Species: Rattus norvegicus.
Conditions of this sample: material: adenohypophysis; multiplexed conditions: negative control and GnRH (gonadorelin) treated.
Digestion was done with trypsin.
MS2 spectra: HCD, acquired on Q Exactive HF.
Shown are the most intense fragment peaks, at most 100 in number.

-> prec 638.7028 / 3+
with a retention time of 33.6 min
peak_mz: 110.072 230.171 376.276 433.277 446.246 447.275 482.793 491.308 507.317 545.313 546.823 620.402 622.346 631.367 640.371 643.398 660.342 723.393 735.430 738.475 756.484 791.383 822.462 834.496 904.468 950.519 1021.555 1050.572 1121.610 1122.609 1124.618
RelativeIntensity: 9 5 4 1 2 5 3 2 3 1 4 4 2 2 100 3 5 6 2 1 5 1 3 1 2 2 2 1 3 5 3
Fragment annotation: 110.072 imm(H); 230.171 tag ion; 376.276 y1; 447.275 b6^2; 482.793 b7^2; 507.317 y2; 546.823 b8^2; 622.346 y3; 643.398 b4; 723.393 y4; 738.475 b5-H2O; 756.484 b5; 822.462 y5; 950.519 y6; 1021.555 y7
Potential peptides:
1) [TMT6plex]-QIATLHAQVTDMK[TMT6plex], 0.99
Elemental formula: C78[13C]8H146N20[15N]2O24S
Calculated mass: 1913.0810 Da
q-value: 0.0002
Protein: Myosin-9 (Myh9, Q62812)
Residues: 1359-1371
Species: Rattus norvegicus
Order taken from the database: Q1-T4